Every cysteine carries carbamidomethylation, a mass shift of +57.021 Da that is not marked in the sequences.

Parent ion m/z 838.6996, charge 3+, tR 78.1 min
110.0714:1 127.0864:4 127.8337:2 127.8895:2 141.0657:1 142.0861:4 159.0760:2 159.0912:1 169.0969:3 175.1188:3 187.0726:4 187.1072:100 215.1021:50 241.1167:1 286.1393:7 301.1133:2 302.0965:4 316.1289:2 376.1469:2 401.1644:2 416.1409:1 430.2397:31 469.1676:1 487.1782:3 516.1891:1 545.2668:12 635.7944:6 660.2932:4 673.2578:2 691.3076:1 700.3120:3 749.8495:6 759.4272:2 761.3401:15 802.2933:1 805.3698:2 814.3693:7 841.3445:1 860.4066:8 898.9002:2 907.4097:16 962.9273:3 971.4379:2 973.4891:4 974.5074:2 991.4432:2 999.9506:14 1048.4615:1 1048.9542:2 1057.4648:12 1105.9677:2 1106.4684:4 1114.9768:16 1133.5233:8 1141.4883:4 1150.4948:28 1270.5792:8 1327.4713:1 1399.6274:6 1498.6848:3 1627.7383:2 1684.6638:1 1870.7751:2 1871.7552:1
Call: DVADDGQWEVEHCLVTDDGPTR 99%
Mods: only the fixed ones
Calculated mass: 2513.0765 Da
Bond coverage: 18 of 21
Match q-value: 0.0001
Precursor neutral mass: 2513.077 Da
Fragment ions: 110.07 is imm(H), 159.08 is internal AD-CO, 159.09 is imm(W), 175.12 is y1, 187.07 is internal AD, 187.11 is a2, 215.10 is b2, 286.14 is b3, 301.11 is internal DGQ, 302.10 is internal ADD, 316.13 is internal WE, 401.16 is b4, 416.14 is internal DDGQ, 430.24 is y4, 516.19 is b5, 545.27 is y5, 635.79 is y11(2+), 660.29 is y6, 691.31 is y12-H2O(2+), 700.31 is y12(2+), 749.85 is y13(2+), 761.34 is y7, 805.37 is y14-H2O(2+), 814.37 is y14(2+), 860.41 is y8, 898.90 is y15-NH3(2+), 907.41 is y15(2+), 962.93 is y16-NH3(2+), 971.44 is y16(2+), 973.49 is y9, 991.44 is y17-NH3(2+), 999.95 is y17(2+), 1048.46 is y18-H2O(2+), 1048.95 is y18-NH3(2+), 1057.46 is y18(2+), 1105.97 is y19-H2O(2+), 1106.47 is y19-NH3(2+), 1114.98 is y19(2+), 1133.52 is y10, 1141.49 is y20-H2O(2+), 1150.49 is y20(2+), 1270.58 is y11, 1399.63 is y12, 1498.68 is y13, 1627.74 is y14

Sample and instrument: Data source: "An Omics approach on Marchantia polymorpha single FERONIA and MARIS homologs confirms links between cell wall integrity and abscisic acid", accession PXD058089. Organism of origin: Marchantia polymorpha. Sample conditions: run type: fraction series; material: thallus with rhizoids; pooled conditions: Tak-1, Tak-2, Mpfer-1, Mpmri-1; extract: strong cation exchange fractionation; fraction: SCX fraction 5. The protein sample was treated with trypsin for digestion. These are HCD spectra acquired on Q Exactive Plus.